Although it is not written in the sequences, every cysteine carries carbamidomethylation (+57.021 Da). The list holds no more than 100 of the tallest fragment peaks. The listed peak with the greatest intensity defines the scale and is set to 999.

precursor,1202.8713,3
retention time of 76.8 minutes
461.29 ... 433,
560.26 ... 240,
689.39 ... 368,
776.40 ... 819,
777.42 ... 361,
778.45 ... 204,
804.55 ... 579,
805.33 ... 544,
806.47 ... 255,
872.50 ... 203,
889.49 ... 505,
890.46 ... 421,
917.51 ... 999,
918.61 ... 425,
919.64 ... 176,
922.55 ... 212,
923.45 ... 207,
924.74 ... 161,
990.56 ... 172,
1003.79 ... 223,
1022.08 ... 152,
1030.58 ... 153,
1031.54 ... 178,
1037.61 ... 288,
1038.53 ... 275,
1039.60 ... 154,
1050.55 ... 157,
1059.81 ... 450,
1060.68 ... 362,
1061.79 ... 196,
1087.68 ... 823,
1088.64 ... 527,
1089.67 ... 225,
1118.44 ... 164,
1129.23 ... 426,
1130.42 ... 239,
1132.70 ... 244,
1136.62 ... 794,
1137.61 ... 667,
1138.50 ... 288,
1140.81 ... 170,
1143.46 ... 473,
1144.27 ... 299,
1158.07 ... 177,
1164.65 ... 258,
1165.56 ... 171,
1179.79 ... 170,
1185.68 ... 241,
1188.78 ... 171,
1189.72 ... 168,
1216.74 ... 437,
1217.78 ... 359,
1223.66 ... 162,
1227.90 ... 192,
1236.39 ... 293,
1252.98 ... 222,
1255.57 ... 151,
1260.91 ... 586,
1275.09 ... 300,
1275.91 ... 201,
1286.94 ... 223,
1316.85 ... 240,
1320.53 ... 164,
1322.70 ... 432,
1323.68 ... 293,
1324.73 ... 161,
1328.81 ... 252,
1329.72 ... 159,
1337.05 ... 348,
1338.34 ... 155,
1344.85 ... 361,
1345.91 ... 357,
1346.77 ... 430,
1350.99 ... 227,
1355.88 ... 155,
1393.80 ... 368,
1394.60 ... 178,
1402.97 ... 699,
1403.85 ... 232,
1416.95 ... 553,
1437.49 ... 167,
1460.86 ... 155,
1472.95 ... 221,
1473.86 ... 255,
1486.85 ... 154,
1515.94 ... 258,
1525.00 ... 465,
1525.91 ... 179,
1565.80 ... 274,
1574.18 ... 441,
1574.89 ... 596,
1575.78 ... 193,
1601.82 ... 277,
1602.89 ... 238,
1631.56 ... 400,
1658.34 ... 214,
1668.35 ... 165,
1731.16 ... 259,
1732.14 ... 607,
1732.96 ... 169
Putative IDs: {"YTEEGKDVDVSVYDFEEEQQEGLLS(fo)EVNAEK": "80%"}
Explained peaks: y4 (461.29), y5 (560.26), y6 (689.39), y7 (804.55), y8 (917.51), y8 M+1 (918.61), b8 (922.55), y9 (1030.58), b9 (1037.61), y10 (1087.68), y10 M+1 (1088.64), b10 (1136.62), b10 M+1 (1137.61), y19(2+) (1143.46), y11 (1216.74), y11 M+1 (1217.78), b11 (1223.66), y21(2+) (1236.39), b21(2+) (1260.91), b12 (1322.70), b12 M+1 (1323.68), y12 (1344.85), y13 (1472.95), y13 M+1 (1473.86), b27(2+) (1574.18), y14 (1601.82), y14 M+1 (1602.89), b30(2+) (1731.16)

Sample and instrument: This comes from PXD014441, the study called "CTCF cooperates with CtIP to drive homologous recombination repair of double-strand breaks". The specimen is from Homo sapiens. The sample: strain: HEK293T; material: cells; genotype: transient expression of SFB-tagged CTCF; treatment: untreated; dose: 0 Gy; extract: SFB tandem affinity pull-down (streptavidin, S-protein), in-gel trypsin digest. Digested with trypsin. The spectra come from Orbitrap Fusion Lumos, and fragmentation was by CID. The fragment scans are low resolution (about ±0.5 m/z).